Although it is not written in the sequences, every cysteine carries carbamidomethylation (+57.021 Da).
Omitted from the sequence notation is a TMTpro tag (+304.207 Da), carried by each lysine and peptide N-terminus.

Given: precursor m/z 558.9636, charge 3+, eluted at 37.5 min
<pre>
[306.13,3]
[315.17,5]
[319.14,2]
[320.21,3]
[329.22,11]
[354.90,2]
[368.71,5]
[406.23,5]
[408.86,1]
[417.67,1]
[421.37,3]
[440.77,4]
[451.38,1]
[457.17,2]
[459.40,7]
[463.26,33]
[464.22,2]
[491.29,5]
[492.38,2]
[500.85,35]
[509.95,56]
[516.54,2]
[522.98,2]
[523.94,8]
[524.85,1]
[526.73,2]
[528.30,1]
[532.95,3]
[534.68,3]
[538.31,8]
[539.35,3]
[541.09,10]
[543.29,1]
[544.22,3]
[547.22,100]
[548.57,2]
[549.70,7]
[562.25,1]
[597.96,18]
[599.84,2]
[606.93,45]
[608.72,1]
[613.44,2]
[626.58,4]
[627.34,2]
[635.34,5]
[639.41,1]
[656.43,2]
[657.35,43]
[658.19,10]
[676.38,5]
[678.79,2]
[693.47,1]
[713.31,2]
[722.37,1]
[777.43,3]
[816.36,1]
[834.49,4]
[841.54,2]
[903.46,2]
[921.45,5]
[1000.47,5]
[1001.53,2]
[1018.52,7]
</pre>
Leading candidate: PGPTPSGTNVGSSGR
Confidence: firm
Chemical formula: C63[13C]7H116N20[15N]2O25
Calculated mass: 1673.8658 Da
Mass error: +1.9 ppm
Intensity explained: 56%
Protein: Protein transport protein Sec61 subunit beta (Sec61b, Q9CQS8)
Identified fragments:
<pre>
[306.13,3] "unknown"
[315.17,5] "unknown"
[319.14,2] "y3"
[320.21,3] "unknown"
[329.22,11] "b4++"
[354.90,2] "unknown"
[368.71,5] "unknown"
[406.23,5] "y4"
[408.86,1] "unknown"
[417.67,1] "unknown"
[421.37,3] "unknown"
[440.77,4] "b7-H2O++"
[451.38,1] "unknown"
[457.17,2] "unknown"
[459.40,7] "b2"
[463.26,33] "y5"
[464.22,2] "y5 13C"
[491.29,5] "b8-H2O++"
[492.38,2] "unknown"
[500.85,35] "unknown"
[509.95,56] "y11++"
[516.54,2] "unknown"
[522.98,2] "unknown"
[523.94,8] "unknown"
[524.85,1] "unknown"
[526.73,2] "unknown"
[528.30,1] "unknown"
[532.95,3] "unknown"
[534.68,3] "unknown"
[538.31,8] "b3-H2O"
[539.35,3] "b3-H2O 13C"
[541.09,10] "unknown"
[543.29,1] "unknown"
[544.22,3] "y6-H2O"
[547.22,100] "unknown"
[548.57,2] "unknown"
[549.70,7] "unknown"
[562.25,1] "unknown"
[597.96,18] "b10-H2O++"
[599.84,2] "y13-H2O++"
[606.93,45] "b10++"
[608.72,1] "unknown"
[613.44,2] "unknown"
[626.58,4] "unknown"
[627.34,2] "unknown"
[635.34,5] "b11++"
[639.41,1] "unknown"
[656.43,2] "unknown"
[657.35,43] "b4"
[658.19,10] "b4 13C"
[676.38,5] "y7"
[678.79,2] "unknown"
[693.47,1] "unknown"
[713.31,2] "unknown"
[722.37,1] "unknown"
[777.43,3] "y8"
[816.36,1] "unknown"
[834.49,4] "y9"
[841.54,2] "b6"
[903.46,2] "unknown"
[921.45,5] "y10"
[1000.47,5] "y11-H2O"
[1001.53,2] "y11-H2O 13C"
[1018.52,7] "y11"
</pre>

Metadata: Sample origin: Mus musculus. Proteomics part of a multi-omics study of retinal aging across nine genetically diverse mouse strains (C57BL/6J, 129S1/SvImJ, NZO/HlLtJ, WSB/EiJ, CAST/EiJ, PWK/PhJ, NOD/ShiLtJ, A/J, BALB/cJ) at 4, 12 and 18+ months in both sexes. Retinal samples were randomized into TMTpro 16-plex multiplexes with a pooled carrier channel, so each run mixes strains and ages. Sample details: material: retina; mixed conditions: nine mouse strains at 4, 12 and 18 months, both sexes, plus pooled carrier channel. Proteolysis was carried out with trypsin. Spectra were recorded on Orbitrap Eclipse using CID fragmentation. MS2 resolution: low (0.5 m/z tolerance).